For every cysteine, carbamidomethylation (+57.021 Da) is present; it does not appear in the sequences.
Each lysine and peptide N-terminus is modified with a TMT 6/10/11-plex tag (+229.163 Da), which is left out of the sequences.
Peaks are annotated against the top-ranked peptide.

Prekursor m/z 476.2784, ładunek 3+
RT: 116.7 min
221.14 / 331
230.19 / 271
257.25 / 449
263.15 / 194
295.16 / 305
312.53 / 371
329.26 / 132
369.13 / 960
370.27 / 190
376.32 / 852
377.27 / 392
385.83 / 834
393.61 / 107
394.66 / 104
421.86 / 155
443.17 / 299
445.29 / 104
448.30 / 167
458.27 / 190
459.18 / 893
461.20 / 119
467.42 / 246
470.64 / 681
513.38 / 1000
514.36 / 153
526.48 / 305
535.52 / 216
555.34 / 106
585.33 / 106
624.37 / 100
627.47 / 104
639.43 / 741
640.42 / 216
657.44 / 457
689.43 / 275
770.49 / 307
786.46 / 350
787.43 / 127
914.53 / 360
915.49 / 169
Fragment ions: 257.25 -> y2^2+; 376.32 -> y1; 393.61 -> b4^2+; 448.30 -> a2; 470.64 -> prec-18^3+; 513.38 -> y2; 514.36 -> y2 M+1; 526.48 -> b6^2+; 624.37 -> y3-17; 639.43 -> b3; 640.42 -> b3 M+1; 786.46 -> b4; 787.43 -> b4 M+1; 914.53 -> b5; 915.49 -> b5 M+1
Hits: {"FVYFQHK": "98%"}
PTMs: only the fixed ones | Calculated mass: 1425.8175 Da | Precursor error: -2.9 ppm | Protein: F-box only protein 50 (Nccrp1, G3X9C2) | Residues: 234-240 | Taxon: Mus musculus | Order not fixed by the main ion series: F1-Y3

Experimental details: The sample material stems from Mus musculus. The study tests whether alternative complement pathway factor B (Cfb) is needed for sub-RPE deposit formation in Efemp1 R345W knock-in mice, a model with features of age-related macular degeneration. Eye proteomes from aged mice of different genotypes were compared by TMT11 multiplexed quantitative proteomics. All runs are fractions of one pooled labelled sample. The protease here was trypsin. The peptide ions were fragmented by CID; the mass spectrometer was Orbitrap Fusion Lumos. Fragment m/z values are accurate only to about 0.5.